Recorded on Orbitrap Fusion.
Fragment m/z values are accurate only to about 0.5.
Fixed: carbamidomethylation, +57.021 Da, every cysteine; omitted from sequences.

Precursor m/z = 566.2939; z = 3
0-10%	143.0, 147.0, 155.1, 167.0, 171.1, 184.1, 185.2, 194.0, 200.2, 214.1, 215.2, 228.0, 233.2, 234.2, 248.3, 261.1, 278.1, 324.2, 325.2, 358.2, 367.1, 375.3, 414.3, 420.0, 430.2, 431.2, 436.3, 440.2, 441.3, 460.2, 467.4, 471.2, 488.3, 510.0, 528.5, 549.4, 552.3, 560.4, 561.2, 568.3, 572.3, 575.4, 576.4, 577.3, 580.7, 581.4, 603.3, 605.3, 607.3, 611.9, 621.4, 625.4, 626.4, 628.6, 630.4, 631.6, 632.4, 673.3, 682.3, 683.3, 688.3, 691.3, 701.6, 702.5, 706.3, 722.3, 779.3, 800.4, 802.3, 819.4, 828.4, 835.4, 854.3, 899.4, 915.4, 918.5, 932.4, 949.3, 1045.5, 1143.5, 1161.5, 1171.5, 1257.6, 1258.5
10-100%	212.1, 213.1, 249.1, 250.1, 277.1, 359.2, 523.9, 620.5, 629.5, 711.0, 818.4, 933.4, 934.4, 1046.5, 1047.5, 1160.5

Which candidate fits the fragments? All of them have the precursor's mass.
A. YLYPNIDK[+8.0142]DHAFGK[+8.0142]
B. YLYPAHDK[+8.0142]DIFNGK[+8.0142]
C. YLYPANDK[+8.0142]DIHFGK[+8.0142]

A. Per candidate, the matched b and y ions number 18 for A, 11 for B and 14 for C.

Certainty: confident, 99%
Annotation:
  155.1 y1
  212.1 y2
  249.1 a2
  277.1 b2
  359.2 y3
  430.2 y4
  440.2 b3
  441.3 b3 isotope
  467.4 y8^2+
  523.9 y9^2+
  580.7 y10^2+
  620.5 y11-18^2+
  625.4 b10-18^2+
  629.5 y11^2+
  682.3 y6
  683.3 y6 isotope
  711.0 y12^2+
  818.4 y7
  819.4 y7 isotope
  933.4 y8
  934.4 y8 isotope
  1046.5 y9
  1047.5 y9 isotope
  1160.5 y10
  1161.5 y10 isotope
  1257.6 y11
  1258.5 y11 isotope